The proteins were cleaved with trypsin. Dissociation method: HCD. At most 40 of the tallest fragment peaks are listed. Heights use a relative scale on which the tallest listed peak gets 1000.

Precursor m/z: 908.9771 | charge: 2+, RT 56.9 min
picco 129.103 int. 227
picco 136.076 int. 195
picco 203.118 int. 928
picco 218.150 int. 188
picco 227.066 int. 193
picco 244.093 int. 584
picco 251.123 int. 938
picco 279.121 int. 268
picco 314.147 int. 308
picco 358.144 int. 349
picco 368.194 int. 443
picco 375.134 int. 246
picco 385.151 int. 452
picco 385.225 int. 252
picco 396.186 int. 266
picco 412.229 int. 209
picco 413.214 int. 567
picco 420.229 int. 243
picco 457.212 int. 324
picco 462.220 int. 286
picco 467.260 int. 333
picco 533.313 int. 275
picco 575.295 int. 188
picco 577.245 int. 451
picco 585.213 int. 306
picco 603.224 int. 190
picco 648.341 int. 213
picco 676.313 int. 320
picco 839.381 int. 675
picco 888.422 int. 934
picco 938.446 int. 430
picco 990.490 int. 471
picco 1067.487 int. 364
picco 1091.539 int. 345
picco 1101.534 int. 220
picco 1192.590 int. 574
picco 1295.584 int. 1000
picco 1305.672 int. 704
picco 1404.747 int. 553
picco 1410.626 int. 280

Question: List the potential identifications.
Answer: AGANVVLTTGGIDDLC[Carbamidomethyl]LK, confident

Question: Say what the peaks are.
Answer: 1305.672 is y12 | 1192.590 is y11 | 413.214 is b5 | 1404.747 is y13 | 990.490 is y9 | 1091.539 is y10 | 314.147 is b4 | 533.313 is y4 | 396.186 is b5-17 | 420.229 is y3 | 129.103 is y1-18 | 648.341 is y5
Probably co-isolated: FMQDPMEVYVDDEAK/2 at m/z 908.90, with 218.150 is y2 | 462.220 is y4 | 577.245 is y5 | 676.313 is y6 | 839.381 is y7 | 938.446 is y8 | 1067.487 is y9 | 1295.584 is y11